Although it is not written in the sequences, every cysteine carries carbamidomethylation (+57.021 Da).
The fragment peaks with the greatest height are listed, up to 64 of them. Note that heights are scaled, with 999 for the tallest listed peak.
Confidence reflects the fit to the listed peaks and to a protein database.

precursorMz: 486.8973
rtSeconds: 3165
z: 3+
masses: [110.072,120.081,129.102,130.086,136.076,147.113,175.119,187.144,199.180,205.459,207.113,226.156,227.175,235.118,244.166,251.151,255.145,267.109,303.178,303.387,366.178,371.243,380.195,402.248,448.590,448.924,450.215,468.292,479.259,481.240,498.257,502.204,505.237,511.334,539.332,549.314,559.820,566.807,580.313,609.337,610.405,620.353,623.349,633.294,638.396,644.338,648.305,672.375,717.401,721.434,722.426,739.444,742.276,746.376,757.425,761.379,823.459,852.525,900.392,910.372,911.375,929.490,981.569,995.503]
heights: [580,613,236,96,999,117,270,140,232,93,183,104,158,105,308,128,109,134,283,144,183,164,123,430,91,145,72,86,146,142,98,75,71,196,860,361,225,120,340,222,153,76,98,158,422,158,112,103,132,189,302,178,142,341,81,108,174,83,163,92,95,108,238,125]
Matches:
- YDNHPDPAFGVAR [firm]
Modifications: none
Formula: C65H91N19O20
Calculated monoisotopic mass: 1457.6688 Da
Precursor error: +0.9 ppm
Share of listed intensity explained: 31%
Peak labels: [(136.076, "imm(Y)"), (120.081, "imm(F)"), (110.072, "imm(H)"), (402.248, "y4"), (549.314, "y5"), (175.119, "y1"), (742.276, "b6"), (717.401, "y7"), (648.305, "y12++"), (929.490, "y9"), (911.375, "b8 isotope"), (910.372, "b8"), (620.353, "y6")]

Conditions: Sample species: Homo sapiens. Whole-cell lysates of DIPG cells immunoprecipitated with anti-Flag affinity gel, eluates run on SDS-PAGE, Coomassie-stained bands excised, in-gel digested and analysed by LC-MS/MS on a Q Exactive HF; database search against human UniProt at 1% FDR. The proteins underwent trypsin digestion. Mass spectrometer: Q Exactive HF. Fragmentation method: HCD.